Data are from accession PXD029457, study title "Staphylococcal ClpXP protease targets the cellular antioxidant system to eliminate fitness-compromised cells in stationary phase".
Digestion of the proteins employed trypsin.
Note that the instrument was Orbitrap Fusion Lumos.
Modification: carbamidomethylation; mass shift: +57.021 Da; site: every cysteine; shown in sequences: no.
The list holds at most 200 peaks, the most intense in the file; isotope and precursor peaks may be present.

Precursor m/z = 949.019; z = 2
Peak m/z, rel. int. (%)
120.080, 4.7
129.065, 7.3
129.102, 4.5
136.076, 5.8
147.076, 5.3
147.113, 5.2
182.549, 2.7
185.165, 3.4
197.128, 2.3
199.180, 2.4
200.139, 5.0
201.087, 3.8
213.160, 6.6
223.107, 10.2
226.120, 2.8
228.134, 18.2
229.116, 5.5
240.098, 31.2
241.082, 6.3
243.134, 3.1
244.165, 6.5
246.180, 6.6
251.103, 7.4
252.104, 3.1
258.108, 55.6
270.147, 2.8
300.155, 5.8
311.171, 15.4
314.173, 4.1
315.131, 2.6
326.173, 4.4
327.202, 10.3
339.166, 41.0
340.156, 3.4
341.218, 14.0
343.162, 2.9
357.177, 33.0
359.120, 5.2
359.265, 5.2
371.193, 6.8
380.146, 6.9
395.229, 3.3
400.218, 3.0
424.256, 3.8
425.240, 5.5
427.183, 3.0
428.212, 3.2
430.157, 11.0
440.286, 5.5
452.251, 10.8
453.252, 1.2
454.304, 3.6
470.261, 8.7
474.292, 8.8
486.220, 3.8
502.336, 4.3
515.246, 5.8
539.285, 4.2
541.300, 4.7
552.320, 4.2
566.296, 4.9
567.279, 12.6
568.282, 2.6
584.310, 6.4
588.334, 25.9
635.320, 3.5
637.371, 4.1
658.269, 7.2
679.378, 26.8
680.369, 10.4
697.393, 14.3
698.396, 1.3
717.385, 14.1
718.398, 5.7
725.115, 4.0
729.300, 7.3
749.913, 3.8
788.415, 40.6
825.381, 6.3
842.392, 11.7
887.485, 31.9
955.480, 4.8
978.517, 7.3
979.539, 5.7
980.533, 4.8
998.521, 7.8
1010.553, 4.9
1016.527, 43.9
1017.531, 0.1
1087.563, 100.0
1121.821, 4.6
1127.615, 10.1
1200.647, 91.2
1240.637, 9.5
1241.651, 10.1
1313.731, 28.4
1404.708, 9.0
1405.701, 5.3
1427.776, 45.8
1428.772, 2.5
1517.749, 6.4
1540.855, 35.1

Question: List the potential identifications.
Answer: EQVLNLLAEVAENDIVK [0.99]

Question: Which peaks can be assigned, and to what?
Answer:
  129.10 y1-18
  147.11 y1
  185.17 internal VL-28
  200.14 internal QV-28
  201.09 internal AE
  213.16 internal VL
  228.13 internal QV
  229.12 internal EV
  240.10 b2-18
  241.08 b2-17
  246.18 y2
  258.11 b2
  300.16 internal AEV
  314.17 internal LAE
  315.13 internal AEN
  327.20 internal VLN
  339.17 b3-18
  341.22 internal QVL
  343.16 internal NDI
  357.18 b3
  359.12 internal END
  359.27 y3
  371.19 internal AEVA
  430.16 internal AEND
  440.29 internal VLNL
  452.25 b4-18
  453.25 b4-18 iso1
  454.30 internal LNLL
  470.26 b4
  474.29 y4
  566.30 b5-18
  567.28 b5-17
  568.28 b5-17 iso1
  584.31 b5
  588.33 y5
  679.38 b6-18
  680.37 b6-17
  697.39 b6
  698.40 b6 iso1
  717.39 y6
  788.42 y7
  887.49 y8
  998.52 y9-18
  1010.55 b9
  1016.53 y9
  1017.53 y9 iso1
  1087.56 y10
  1200.65 y11
  1313.73 y12
  1427.78 y13
  1428.77 y13 iso1
  1540.86 y14

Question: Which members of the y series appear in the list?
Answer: y1, y2, y3, y4, y5, y6, y7, y8, y9, y10, y11, y12, y13 and y14.

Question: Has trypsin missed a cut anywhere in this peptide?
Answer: It has none.